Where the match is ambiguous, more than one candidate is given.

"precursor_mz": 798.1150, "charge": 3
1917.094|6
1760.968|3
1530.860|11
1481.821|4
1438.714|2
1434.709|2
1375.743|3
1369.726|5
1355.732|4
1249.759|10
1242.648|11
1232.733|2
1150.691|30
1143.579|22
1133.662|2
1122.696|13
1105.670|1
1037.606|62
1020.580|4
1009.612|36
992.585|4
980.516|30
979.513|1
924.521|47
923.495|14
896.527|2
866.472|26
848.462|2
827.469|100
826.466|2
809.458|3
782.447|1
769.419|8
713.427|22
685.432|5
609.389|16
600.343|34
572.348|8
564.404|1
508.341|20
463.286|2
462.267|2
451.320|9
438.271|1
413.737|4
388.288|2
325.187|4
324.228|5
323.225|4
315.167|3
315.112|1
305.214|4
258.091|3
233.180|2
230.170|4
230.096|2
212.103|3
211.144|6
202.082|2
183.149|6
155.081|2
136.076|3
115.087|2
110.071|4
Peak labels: 110.071 -> Imm-H | 136.076 -> Imm-Y | 155.081 -> internal GP | 183.149 -> internal PL-CO | 211.144 -> internal PL | 212.103 -> internal NP | 230.096 -> internal PC(cam)-CO | 258.091 -> internal PC(cam) | 305.214 -> tag ion | 315.112 -> internal GPC(cam) | 324.228 -> internal PLI | 325.187 -> internal INP | 438.271 -> internal INPL | 451.320 -> y1 | 463.286 -> b2 | 508.341 -> y2 | 572.348 -> a3 | 600.343 -> b3 | 609.389 -> y3 | 685.432 -> a4 | 713.427 -> b4 | 769.419 -> y4 | 809.458 -> b5-H2O | 827.469 -> b5 | 848.462 -> y5-H2O | 866.472 -> y5 | 896.527 -> a6 | 923.495 -> y6 | 924.521 -> b6 | 980.516 -> y7 | 1009.612 -> a7 | 1020.580 -> b7-NH3 | 1037.606 -> b7 | 1122.696 -> a8 | 1133.662 -> b8-NH3 | 1143.579 -> y8 | 1150.691 -> b8 | 1232.733 -> b9-NH3 | 1242.648 -> y9 | 1249.759 -> b9 | 1355.732 -> y10
Hits:
#1 (tmtpro)-TGHINPLIVYGGPC(cam)TGK(tmtpro) | 0.99
PTMs: a TMTpro tag on the N-terminus, carbamidomethylation on C14 and a TMTpro tag on K17; Calculated monoisotopic mass: 2391.3230 Da; Precursor mass error: +0.1 ppm; Species: Rattus norvegicus; Neutral mass: 2391.323 Da; Residues the ladder does not order: T1-G2

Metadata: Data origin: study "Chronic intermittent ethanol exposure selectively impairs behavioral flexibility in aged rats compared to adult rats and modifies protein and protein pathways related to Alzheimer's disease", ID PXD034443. This one is from Rattus norvegicus. Sample details: material: hippocampus; time: young adult (8 weeks old at start); tmt mix: ethanol gavage and water gavage rats; fraction: 16. The enzyme used for digestion was trypsin. Mass spectrometer: Q Exactive HF.